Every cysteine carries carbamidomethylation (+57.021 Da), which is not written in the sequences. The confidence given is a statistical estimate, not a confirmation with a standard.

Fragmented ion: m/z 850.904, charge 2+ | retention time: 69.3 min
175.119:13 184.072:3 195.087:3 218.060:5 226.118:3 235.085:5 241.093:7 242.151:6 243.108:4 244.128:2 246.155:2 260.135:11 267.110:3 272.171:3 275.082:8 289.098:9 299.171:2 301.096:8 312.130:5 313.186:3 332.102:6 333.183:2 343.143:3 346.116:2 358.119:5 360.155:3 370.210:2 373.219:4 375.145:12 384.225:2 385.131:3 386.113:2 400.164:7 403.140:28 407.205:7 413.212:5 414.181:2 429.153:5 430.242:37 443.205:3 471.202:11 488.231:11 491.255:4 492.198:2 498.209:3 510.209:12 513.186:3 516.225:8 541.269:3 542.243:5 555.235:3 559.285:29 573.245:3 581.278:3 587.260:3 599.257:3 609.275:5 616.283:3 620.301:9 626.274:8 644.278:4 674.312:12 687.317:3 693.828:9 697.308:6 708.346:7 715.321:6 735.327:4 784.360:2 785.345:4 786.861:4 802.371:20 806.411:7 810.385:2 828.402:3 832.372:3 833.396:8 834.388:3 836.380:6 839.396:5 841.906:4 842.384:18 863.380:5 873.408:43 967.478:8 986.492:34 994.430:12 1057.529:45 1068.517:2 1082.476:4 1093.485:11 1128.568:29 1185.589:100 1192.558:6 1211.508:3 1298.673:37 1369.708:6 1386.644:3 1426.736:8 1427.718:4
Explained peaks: {"y1": 175.12, "int GC": 218.06, "int GAL": 242.15, "y2": 246.16, "b3": 275.08, "int CGA": 289.10, "int GALG": 299.17, "int LAQ": 313.19, "b4": 332.10, "int GCGA": 346.12, "a5": 375.15, "int ALAQ": 384.23, "b5-H2O": 385.13, "b5": 403.14, "y4-NH3": 413.21, "y4": 430.24, "a6": 488.23, "b6-H2O": 498.21, "b6": 516.23, "y5-H2O": 541.27, "b7-H2O": 555.24, "y5": 559.29, "b7": 573.25, "b8-H2O": 626.27, "b8": 644.28, "y6": 674.31, "b9-H2O": 697.31, "b9": 715.32, "y7-H2O": 784.36, "y7-NH3": 785.35, "y7": 802.37, "b10": 828.40, "precursor-H2O++": 841.91, "y8": 873.41, "y9": 986.49, "y10": 1057.53, "y11": 1128.57, "y12": 1185.59, "y13": 1298.67, "y14": 1369.71, "y15": 1426.74}
Match: GGCGALGAALAQDEPSAR, probability 99%
Monoisotopic mass: 1699.7948 Da
Matched intensity: 65%
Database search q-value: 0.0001
From protein: Nucleotide exchange factor Fes1 domain-containing protein (A0A8R1WLT9)
Protein positions: 218-235
Organism: Bombyx mori

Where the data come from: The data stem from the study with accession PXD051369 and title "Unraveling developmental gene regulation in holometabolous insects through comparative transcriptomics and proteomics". The sample under study is from Bombyx mori. Sample conditions: material: whole animal; time: egg, freshly laid (white); stage: egg. Digest: trypsin. Fragmentation was carried out by HCD, with Orbitrap Exploris 480 as the instrument.